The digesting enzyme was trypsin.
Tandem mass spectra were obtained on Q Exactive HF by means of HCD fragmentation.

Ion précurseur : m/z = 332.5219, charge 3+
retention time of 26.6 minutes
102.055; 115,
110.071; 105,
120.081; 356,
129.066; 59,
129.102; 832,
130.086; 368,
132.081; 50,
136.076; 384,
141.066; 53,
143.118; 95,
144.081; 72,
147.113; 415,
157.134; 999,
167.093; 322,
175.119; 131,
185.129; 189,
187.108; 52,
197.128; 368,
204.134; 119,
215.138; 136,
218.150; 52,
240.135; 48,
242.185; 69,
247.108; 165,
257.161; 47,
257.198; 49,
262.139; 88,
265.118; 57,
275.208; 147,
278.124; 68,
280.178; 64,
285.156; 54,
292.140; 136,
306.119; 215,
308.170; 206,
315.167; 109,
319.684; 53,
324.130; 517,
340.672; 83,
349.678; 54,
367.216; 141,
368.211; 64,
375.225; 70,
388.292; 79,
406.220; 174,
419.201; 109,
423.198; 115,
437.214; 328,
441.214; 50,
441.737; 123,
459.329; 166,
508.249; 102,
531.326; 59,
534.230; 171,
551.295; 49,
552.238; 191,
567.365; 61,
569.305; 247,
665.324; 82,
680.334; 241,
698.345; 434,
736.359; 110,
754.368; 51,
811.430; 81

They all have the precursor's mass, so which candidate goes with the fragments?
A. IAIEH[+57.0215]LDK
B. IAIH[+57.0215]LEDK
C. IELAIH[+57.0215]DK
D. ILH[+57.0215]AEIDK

The peptide is IAIEH[+57.0215]LDK (A).

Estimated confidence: probable
Ions assigned: 102.055 = immonium E, 110.071 = immonium H, 129.102 = y1-H2O, 130.086 = y1-NH3, 147.113 = y1, 157.134 = a2, 185.129 = b2, 262.139 = y2, 285.156 = y4++, 340.672 = y5-H2O++, 349.678 = y5++, 375.225 = y3, 406.220 = y6++, 419.201 = int. IEH[+57.0215]-H2O, 423.198 = int. H[+57.0215]LD, 437.214 = int. IEH[+57.0215], 441.737 = y7++, 508.249 = int. AIEH[+57.0215], 551.295 = y4-H2O, 552.238 = int. EH[+57.0215]LD, 569.305 = y4, 680.334 = y5-H2O, 698.345 = y5, 811.430 = y6